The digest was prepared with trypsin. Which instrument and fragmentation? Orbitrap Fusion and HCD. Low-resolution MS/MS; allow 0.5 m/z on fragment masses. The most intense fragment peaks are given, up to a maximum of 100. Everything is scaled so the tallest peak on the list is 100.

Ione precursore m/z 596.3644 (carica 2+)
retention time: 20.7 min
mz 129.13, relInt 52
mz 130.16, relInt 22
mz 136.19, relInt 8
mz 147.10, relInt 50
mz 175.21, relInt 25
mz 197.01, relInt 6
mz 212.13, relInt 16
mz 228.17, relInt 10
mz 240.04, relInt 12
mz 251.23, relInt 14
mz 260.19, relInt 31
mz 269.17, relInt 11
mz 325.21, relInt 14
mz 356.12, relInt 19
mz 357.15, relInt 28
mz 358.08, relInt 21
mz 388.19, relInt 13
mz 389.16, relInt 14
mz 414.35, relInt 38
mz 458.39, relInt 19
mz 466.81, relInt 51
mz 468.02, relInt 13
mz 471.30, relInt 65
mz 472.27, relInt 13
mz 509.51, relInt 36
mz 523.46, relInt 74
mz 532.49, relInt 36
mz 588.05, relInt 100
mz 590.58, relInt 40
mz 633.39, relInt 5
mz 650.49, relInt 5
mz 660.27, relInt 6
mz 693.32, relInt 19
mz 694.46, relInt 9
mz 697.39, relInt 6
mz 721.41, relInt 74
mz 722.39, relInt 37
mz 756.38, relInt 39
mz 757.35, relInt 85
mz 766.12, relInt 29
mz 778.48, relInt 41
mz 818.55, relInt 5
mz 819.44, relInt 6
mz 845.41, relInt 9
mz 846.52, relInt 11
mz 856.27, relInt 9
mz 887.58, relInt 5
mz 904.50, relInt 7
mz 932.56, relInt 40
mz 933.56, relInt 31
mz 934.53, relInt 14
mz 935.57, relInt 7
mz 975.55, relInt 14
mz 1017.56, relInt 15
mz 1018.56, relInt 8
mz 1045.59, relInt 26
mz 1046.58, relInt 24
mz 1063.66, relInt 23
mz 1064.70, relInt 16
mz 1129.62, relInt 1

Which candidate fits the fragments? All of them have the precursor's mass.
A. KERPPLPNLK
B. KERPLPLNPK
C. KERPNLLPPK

Selected: A, KERPPLPNLK. Matches among the b and y ions: 15 for A, 12 for B and 9 for C.

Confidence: secure, 99%
Peak assignments: 147.10 (y1); 260.19 (y2); 471.30 (y4); 778.48 (y7); 1063.66 (y9); 532.49 (y9(2+)); 414.35 (b3); 721.41 (b6); 818.55 (b7); 932.56 (b8); 466.81 (b8(2+)); 1045.59 (b9); 129.13 (y1-H2O); 357.15 (y3-NH3); 240.04 (b2-H2O); 904.50 (a8); 523.46 (b9(2+) or y9-H2O(2+)); 472.27 (y4 iso1); 722.39 (b6 iso1); 933.56 (b8 iso1); 1064.70 (y9 iso1)